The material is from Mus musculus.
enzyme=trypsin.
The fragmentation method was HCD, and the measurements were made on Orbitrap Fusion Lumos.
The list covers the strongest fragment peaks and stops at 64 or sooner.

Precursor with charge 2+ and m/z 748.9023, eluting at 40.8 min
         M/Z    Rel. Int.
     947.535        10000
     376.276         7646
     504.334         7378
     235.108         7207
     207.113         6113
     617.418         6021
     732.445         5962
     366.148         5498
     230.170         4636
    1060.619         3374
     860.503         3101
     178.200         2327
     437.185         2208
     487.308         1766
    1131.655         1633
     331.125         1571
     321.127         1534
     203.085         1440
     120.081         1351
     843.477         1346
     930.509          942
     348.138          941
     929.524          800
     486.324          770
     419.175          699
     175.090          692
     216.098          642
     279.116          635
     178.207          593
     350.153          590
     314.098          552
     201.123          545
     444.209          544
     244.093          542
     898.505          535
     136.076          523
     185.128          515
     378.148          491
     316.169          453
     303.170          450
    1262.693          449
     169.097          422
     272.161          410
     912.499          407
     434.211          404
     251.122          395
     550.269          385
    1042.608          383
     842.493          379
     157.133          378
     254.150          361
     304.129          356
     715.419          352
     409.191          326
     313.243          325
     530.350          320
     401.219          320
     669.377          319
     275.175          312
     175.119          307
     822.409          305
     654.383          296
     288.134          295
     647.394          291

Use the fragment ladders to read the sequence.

The neutral mass calculated from the precursor m/z 748.9023 and charge 2+ is 1495.790 Da.

y ladder from the C-terminus, baseline water + proton = 19.018:
y1 376.276: +357.258 = K(+229.16)
y2 504.334: +128.058 = Q
y3 617.418: +113.084 = L/I
y4 732.445: +115.027 = D
y5 860.503: +128.058 = Q
y6 947.535: +87.032 = S
y7 1060.619: +113.084 = L/I
y8 1131.655: +71.036 = A
y9 1262.693: +131.038 = M
From the last y ion up to MH+: 234.10 = possibly A + Y, or F + S, or H + P

b ions read from the N-terminal end; the starting point is a proton (1.007):
b2 235.108: +234.101 = possibly A + Y, or F + S, or H + P
b3 366.148: +131.040 = M
b4 437.185: +71.037 = A
b5 550.269: +113.084 = L/I

Reading, N- to C-terminus: <gap 234.101>MALSQDLQK(tmt) (unresolved stretches are given as masses). I and L are not distinguished.

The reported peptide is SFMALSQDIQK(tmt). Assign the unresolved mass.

234.101 = SF (calculated 234.100)
Total: 1495.791 Da calculated, 1495.790 Da from the precursor.

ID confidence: confident
Peak identities: 376.276 y1 +K(tmt), 504.334 y2 +Q, 617.418 y3 +I, 732.445 y4 +D, 860.503 y5 +Q, 947.535 y6 +S, 1060.619 y7 +L, 1131.655 y8 +A, 1262.693 y9 +M, 235.108 b2 +SF, 366.148 b3 +M, 437.185 b4 +A, 550.269 b5 +L, 486.324 y2-H2O, 487.308 y2-NH3, 715.419 y4-NH3, 842.493 y5-H2O, 843.477 y5-NH3, 929.524 y6-H2O, 930.509 y6-NH3, 1042.608 y7-H2O, 348.138 b3-H2O, 419.175 b4-H2O, 207.113 a2, 409.191 a4, 157.133 int(AL-CO), 175.090 int(MA-CO), 185.128 int(AL), 201.123 int(LS), 203.085 int(MA), 216.098 int(SQ), 244.093 int(QD), 251.122 int(FM-CO), 254.150 int(ALS-H2O), 272.161 int(ALS), 279.116 int(FM), 316.169 int(MAL), 331.125 int(SQD), 350.153 int(FMA), 444.209 int(LSQD), 120.081 Imm-F, 230.170 tag ion